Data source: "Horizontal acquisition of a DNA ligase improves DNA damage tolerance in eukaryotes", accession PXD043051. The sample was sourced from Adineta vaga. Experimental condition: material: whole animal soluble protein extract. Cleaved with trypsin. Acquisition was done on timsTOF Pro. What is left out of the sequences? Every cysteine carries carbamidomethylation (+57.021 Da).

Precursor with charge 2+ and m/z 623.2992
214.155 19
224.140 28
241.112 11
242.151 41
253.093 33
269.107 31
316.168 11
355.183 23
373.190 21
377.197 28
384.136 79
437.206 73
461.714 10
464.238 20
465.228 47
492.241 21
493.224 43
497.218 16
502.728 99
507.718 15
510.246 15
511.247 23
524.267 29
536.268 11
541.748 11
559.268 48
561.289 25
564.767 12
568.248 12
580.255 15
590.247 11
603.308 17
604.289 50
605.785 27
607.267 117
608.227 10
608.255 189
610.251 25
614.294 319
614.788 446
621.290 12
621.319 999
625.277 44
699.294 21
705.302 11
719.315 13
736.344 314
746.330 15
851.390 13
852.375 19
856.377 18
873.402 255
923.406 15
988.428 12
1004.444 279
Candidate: QIMHDPFAMR 99%
Modified residues: none
Calculated monoisotopic mass: 1244.5794 Da
Mass error: +3.5 ppm
Intensity explained: 92%
Bond coverage: 7 of 9
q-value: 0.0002
Residues whose order the peaks leave open: A8-R10
Peak labels: 621.319 (y5), 614.788 (parent-NH3^2), 614.294 (parent-H2O^2), 736.344 (y6), 1004.444 (y8), 873.402 (y7), 608.255 (b5-NH3), 607.267 (b5-H2O), 502.728 (y8^2), 384.136 (internal MHD), 437.206 (y7^2), 604.289 (y5-NH3), 559.268 (y9^2), 625.277 (b5), 493.224 (b4-NH3), 242.151 (b2), 253.093 (internal HD), 269.107 (internal MH), 524.267 (y4), 377.197 (y3), 224.140 (b2-H2O), 355.183 (b3-H2O), 373.190 (b3), 492.241 (b4-H2O), 214.155 (a2), 852.375 (b7-NH3), 856.377 (y7-NH3), 497.218 (internal IMHD), 923.406 (b8-NH3), 510.246 (b4), 719.315 (y6-NH3), 851.390 (b7-H2O), 705.302 (b6-NH3), 316.168 (internal PFA), 241.112 (internal MH-CO), 461.714 (b8-H2O^2)